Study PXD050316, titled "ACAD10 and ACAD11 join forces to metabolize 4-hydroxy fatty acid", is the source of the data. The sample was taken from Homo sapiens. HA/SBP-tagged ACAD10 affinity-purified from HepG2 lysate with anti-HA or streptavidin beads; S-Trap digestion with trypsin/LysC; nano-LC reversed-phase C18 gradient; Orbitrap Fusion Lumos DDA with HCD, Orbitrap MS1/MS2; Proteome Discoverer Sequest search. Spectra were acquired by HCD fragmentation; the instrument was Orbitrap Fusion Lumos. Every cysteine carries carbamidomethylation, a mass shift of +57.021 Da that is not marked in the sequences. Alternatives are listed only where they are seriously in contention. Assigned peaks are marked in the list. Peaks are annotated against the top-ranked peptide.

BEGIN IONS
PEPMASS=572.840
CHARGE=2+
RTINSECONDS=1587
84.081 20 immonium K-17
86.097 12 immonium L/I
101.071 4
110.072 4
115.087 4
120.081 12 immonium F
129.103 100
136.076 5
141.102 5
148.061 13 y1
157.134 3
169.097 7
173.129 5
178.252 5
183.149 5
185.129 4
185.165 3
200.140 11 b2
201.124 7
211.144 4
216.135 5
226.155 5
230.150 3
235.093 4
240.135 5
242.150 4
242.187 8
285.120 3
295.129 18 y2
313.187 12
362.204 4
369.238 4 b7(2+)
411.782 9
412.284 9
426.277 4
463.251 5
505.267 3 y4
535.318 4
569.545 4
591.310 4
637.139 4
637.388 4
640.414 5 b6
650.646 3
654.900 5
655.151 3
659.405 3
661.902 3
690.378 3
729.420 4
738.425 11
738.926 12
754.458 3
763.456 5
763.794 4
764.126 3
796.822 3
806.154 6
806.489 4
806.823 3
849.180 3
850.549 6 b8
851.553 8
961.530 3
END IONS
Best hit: AKKVVNPLFE
How sure: 98%
Close rivals: n/a
PTMs: none
Explained intensity: 23%
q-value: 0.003
From protein: Large ribosomal subunit protein eL8 (RPL7A, P62424)
Stretches of unproven order: A1-K2, K3-N6